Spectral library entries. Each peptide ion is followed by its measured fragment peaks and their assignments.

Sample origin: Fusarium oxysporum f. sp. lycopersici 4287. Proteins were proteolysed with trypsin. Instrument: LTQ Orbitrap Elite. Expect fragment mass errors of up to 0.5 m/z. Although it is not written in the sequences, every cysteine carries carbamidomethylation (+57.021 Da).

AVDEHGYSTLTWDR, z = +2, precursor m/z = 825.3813
- 1235.57 20 <y10>
- 1099.56 24 <y9+i>
- 1098.68 100 <y9>
- 1092.08 7
- 1042.50 11 <y8+i>
- 1041.56 18 <y8>
- 942.41 9 <b9-H2O>
- 929.68 9
- 879.47 18 <y7+i>
- 878.53 37 <y7>
- 869.59 8
- 816.11 13
- 810.40 7
- 793.38 8
- 791.26 26 <y6>
- 768.33 8
- 745.54 7
- 735.49 8
- 723.60 10
- 722.07 9
- 718.15 8
- 693.93 11
- 657.49 12
- 637.65 14
- 635.04 21
- 632.48 13
- 623.14 13
- 618.54 48 <y10²⁺>
- 609.33 15 <b6>
- 608.45 14
- 592.75 13
- 552.34 12 <b5>
- 551.14 12
- 542.35 15
- 526.96 12
- 524.33 42 <a5>
- 522.85 13
- 513.47 12
- 490.26 12
- 484.35 11
- 467.83 13
- 463.01 10
- 459.22 10 <y3-NH3>
- 447.28 10
- 438.54 10
- 428.13 7
- 404.08 11
- 356.92 11
- 355.24 14
- 290.19 12 <y2>
- 286.12 14 <b3>
- 267.09 14
- 263.14 7
- 250.01 7
- 249.02 20
- 235.24 7
- 207.09 8
- 175.06 33 <y1>
- 171.08 9 <b2>
- 159.06 12 <imm W>
- 143.18 26 <a2>
- 136.14 13 <imm Y>
- 130.11 10
- 129.19 11
Probability correct: 0.99

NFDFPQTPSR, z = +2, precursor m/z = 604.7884
- 1105.71 7
- 1104.62 12
- 948.45 16 <y8+i>
- 947.52 38 <y8>
- 866.45 6
- 833.44 16
- 832.50 39 <y7>
- 794.43 10
- 793.51 22
- 775.43 11
- 741.53 6
- 707.45 6
- 706.42 9
- 698.43 10
- 686.46 21 <y6+i>
- 685.46 100 <y6>
- 668.40 9 <y6-NH3>
- 649.42 9
- 631.42 11
- 588.34 12 <y5>
- 586.31 7
- 571.29 9 <y5-NH3>
- 540.64 10
- 505.34 10
- 491.06 19
- 483.33 10
- 474.14 11
- 460.31 16 <y4>
- 455.06 10
- 447.28 33
- 431.07 11
- 427.21 11
- 415.00 22
- 390.10 11
- 377.24 34 <b3>
- 360.09 18
- 359.17 35 <y3 or b3-H2O>
- 343.22 18
- 342.17 23
- 327.24 13
- 316.36 20
- 263.13 9
- 262.12 44 <y2 or b2>
- 245.14 30 <b2-NH3 or y2-NH3>
- 243.21 6
- 235.20 9
- 234.18 60 <a2>
- 232.12 7
- 231.09 8
- 229.03 8
- 226.22 14
- 217.10 11
- 212.18 8
- 185.14 9
- 183.23 6
- 175.16 30 <y1>
- 173.20 8
- 169.15 8
- 159.08 7
- 145.06 7
- 131.02 6
- 130.15 16
- 129.08 10
- 120.20 11 <imm F>
Probability correct: 0.99

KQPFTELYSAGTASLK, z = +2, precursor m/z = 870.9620
- 1485.98 9 <y14+i>
- 1484.92 18 <y14>
- 1241.73 10 <y12+i>
- 1240.82 20 <y12>
- 1139.73 13 <y11>
- 1067.60 8
- 1010.66 22 <y10>
- 898.45 10 <y9+i>
- 897.57 36 <y9>
- 879.53 10 <y9-H2O>
- 853.56 10
- 821.30 14
- 805.10 11
- 798.45 9
- 797.77 15
- 796.06 7
- 779.63 12
- 753.99 23
- 746.20 9
- 734.51 29 <y8>
- 733.78 9
- 725.91 9
- 716.36 8 <y8-H2O>
- 679.71 9
- 667.07 9
- 665.19 8
- 662.39 9 <b12²⁺>
- 647.46 17 <y7>
- 642.91 8
- 638.30 8
- 631.63 10
- 588.42 18
- 582.79 8
- 576.44 40 <y6>
- 571.98 9
- 531.38 8
- 519.43 11 <y5>
- 491.28 8
- 475.26 18
- 463.29 11
- 457.30 12
- 439.15 8
- 433.58 7
- 418.16 8
- 347.24 16 <y3>
- 346.06 15
- 344.38 9
- 328.18 22
- 326.10 7
- 298.19 7
- 257.14 25 <b2>
- 249.20 9
- 245.03 14
- 240.12 35
- 239.16 40 <b2-H2O>
- 227.16 17
- 222.16 25
- 217.17 20
- 205.17 11
- 199.22 8
- 147.19 12 <y1>
- 138.13 8
- 130.20 10
- 129.17 100 <y1-H2O>
Probability correct: 0.99

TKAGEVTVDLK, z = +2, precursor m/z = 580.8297
- 932.61 19 <y9+i>
- 931.59 49 <y9>
- 927.56 6
- 926.56 10
- 901.55 12 <b9>
- 860.61 14 <y8>
- 797.58 15
- 726.42 4
- 686.45 7
- 674.50 9 <y6>
- 672.34 5
- 669.14 4
- 598.38 10
- 575.51 12 <y5>
- 571.92 7 <precursor-H2O²⁺>
- 562.99 8
- 558.45 7
- 557.31 6 <y5-H2O>
- 540.36 6
- 487.35 11 <b5>
- 486.08 7
- 468.89 12
- 466.91 14
- 463.60 8
- 458.21 13
- 455.11 7
- 440.22 12
- 414.39 7
- 375.20 16 <y3>
- 374.26 11
- 372.42 5
- 358.23 5
- 357.07 13
- 341.05 7
- 316.19 8
- 301.07 14 <b3>
- 286.27 7
- 283.12 7 <b3-H2O>
- 260.23 28 <y2>
- 242.16 5 <y2-H2O>
- 235.13 4
- 230.15 22 <b2>
- 228.09 11
- 227.02 7
- 223.08 6
- 221.06 5
- 215.26 4
- 213.00 6
- 212.09 7 <b2-H2O>
- 207.11 14
- 201.11 6
- 199.98 8
- 195.15 8
- 185.19 7
- 183.12 4
- 175.17 7
- 167.06 7
- 157.06 4
- 155.05 7
- 149.04 15
- 147.10 20 <y1>
- 136.11 13
- 130.13 11
- 129.11 100 <y1-H2O>
Probability correct: 0.99